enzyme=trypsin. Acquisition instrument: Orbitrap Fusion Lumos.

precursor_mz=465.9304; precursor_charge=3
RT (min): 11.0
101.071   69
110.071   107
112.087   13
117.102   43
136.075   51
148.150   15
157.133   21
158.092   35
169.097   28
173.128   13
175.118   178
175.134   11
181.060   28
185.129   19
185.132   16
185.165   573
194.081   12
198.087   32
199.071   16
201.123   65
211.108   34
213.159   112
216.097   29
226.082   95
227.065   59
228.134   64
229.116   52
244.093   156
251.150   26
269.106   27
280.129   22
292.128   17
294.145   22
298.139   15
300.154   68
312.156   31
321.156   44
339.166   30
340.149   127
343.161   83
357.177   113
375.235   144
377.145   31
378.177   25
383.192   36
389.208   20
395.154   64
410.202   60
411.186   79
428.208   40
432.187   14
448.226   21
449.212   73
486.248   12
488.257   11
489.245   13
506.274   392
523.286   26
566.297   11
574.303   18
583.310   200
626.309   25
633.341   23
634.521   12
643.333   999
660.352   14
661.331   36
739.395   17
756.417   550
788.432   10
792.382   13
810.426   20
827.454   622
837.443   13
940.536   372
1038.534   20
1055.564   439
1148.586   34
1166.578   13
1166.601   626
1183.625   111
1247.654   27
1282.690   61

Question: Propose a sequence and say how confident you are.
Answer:
  IVQDLALHMSLR (firm)

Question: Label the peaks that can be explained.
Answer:
  101.071 Imm-Q
  110.071 Imm-H
  112.087 Imm-R-NH3
  157.133 internal-LA-CO
  158.092 y1-NH3
  173.128 internal-SL-CO
  175.118 y1
  185.129 internal-LA
  185.165 a2
  201.123 internal-SL
  213.159 b2
  216.097 internal-QD-CO
  228.134 internal-VQ
  229.116 internal-DL
  244.093 internal-QD
  251.150 internal-LH
  269.106 internal-HM
  300.154 internal-DLA
  343.161 internal-VQD
  357.177 internal-QDL
  375.235 y3
  489.245 y4-NH3
  506.274 y4
  583.310 y10-H2O 2+
  626.309 y5-NH3
  633.341 y11-NH3 2+
  643.333 y5
  739.395 y6-NH3
  756.417 y6
  810.426 y7-NH3
  827.454 y7
  940.536 y8
  1038.534 y9-NH3
  1055.564 y9
  1166.601 y10-NH3
  1183.625 y10
  1282.690 y11